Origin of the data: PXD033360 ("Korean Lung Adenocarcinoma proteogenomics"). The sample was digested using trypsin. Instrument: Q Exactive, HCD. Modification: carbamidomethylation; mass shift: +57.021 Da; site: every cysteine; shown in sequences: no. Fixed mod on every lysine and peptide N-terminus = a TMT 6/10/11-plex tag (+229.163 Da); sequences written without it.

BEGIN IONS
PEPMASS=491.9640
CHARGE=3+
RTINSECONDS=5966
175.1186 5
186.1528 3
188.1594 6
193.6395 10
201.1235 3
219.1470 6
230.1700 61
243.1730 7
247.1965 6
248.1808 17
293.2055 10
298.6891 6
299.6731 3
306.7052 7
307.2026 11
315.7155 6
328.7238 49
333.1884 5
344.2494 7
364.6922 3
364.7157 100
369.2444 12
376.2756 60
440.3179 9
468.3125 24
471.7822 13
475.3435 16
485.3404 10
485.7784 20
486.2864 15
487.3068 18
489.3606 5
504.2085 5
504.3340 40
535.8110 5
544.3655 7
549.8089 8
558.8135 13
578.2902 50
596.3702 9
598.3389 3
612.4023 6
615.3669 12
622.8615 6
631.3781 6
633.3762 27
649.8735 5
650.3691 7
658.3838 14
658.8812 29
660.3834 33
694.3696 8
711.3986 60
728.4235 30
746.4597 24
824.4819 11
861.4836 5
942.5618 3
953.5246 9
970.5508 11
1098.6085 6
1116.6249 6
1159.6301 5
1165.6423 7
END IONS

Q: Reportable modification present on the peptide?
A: No, nothing to report.

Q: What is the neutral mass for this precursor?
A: Result 1472.870 Da; calc: (m/z − 1.00728) × 3.

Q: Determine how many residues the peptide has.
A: Its length is 8 residues.

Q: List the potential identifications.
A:
1) RVQDLEQK	firm

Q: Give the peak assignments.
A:
m/z 376.2756: y(1) +K
m/z 504.3340: y(2) +Q
m/z 633.3762: y(3) +E
m/z 746.4597: y(4) +L
m/z 861.4836: y(5) +D
m/z 193.6395: b(1)++ +R
m/z 485.3404: b(2) +V
m/z 243.1730: b(2)++
m/z 307.2026: b(3)++ +Q
m/z 728.4235: b(4) +D
m/z 364.7157: b(4)++
m/z 970.5508: b(6) +LE
m/z 485.7784: b(6)++
m/z 1098.6085: b(7) +Q
m/z 549.8089: b(7)++
m/z 487.3068: y(2)-NH3
m/z 615.3669: y(3)-H2O
m/z 468.3125: b(2)-NH3
m/z 596.3702: b(3)-NH3
m/z 298.6891: b(3)-NH3++
m/z 711.3986: b(4)-NH3
m/z 824.4819: b(5)-NH3
m/z 953.5246: b(6)-NH3
m/z 942.5618: a(6)
m/z 486.2864: precursor-NH3+++
m/z 230.1700: cleaved tag

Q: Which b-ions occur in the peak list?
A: b1, b2, b3, b4, b6 and b7.

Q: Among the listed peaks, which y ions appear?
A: y1, y2, y3, y4 and y5.

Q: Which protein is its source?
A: Signal transducer and activator of transcription 3 (STAT3, P40763), residues 154 to 161.

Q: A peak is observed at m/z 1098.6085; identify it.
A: Peak m/z 1098.6085 -> b(7): the first 7 residues (RVQDLEQ), charge 1+.